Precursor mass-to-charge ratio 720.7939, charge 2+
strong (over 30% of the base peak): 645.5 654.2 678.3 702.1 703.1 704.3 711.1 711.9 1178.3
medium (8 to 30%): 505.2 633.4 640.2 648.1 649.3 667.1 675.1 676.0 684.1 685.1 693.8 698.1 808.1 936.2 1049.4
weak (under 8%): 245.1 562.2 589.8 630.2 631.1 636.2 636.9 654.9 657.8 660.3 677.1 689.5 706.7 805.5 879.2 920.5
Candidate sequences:
1. K(+6.02)GQGGAGAGDDEEED (prob. 98%)
Theoretical neutral mass: 1439.5744 Da
Precursor mass error: -0.8 ppm
Share of listed intensity explained: 24%
Backbone bonds with an ion: 8 of 14
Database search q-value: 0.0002
Protein's organism: Mus musculus
Labelled peaks: 245.1 is y2-18, 505.2 is b6, 562.2 is b7, 589.8 is b13(2+), 633.4 is b8, 636.2 is y5, 654.2 is b14(2+), 805.5 is b10, 808.1 is y7, 879.2 is y8, 920.5 is b11, 936.2 is y9, 1049.4 is b12, 1178.3 is b13

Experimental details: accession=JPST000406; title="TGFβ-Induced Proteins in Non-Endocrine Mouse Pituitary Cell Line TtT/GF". Origin (species): Mus musculus. Sample details: strain: TtT/GF; material: cultured cells; silac mix: vehicle (light) and SB431542 TGFβ receptor I inhibitor (heavy); fraction: fraction 1. Proteins were proteolysed with trypsin. Mass spectrometer: LTQ Orbitrap. Expect fragment mass errors of up to 0.5 m/z.